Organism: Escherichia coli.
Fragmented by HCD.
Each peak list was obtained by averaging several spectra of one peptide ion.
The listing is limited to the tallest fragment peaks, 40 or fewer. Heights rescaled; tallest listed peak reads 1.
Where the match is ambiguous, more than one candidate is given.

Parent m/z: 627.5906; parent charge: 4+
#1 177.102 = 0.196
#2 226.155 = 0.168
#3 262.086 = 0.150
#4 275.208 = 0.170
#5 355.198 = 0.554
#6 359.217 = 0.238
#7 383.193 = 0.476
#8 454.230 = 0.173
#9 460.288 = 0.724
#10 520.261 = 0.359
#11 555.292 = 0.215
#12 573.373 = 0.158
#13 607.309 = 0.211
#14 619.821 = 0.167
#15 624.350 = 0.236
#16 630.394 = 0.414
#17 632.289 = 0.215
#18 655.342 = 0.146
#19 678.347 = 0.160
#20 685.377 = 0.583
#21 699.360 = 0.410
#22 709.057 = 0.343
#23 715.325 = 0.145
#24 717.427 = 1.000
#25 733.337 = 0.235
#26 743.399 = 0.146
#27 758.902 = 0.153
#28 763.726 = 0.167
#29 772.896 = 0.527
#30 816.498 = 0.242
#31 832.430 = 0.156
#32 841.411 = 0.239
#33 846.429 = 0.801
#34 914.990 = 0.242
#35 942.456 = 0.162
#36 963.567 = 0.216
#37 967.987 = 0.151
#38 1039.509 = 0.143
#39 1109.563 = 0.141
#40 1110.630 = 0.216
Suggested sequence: Q[Gln->pyro-Glu]TAVAPKETITHHFFVSGIGQKK
Assignment confidence: near certain, 99%
Also possible: none
Elemental formula: C115H179N31O32
Calculated monoisotopic mass: 2506.3332 Da
Explained intensity: 71%
Bond coverage: 13 of 22
Fragment matches: int(PK) at 226.155; y2 at 275.208; a4 at 355.198; y7²⁺ at 359.217; b4 at 383.193; b5 at 454.230; y4 at 460.288; y5 at 573.373; y11²⁺ at 624.350; y6 at 630.394; y18³⁺ at 685.377; b13²⁺ at 699.360; y19³⁺ at 709.057; y7 at 717.427; y13²⁺ at 743.399; b14²⁺ at 772.896; y8 at 816.498; b15²⁺ at 846.429; y16²⁺ at 914.990; y9 at 963.567; b18²⁺ at 967.987; y10 at 1110.630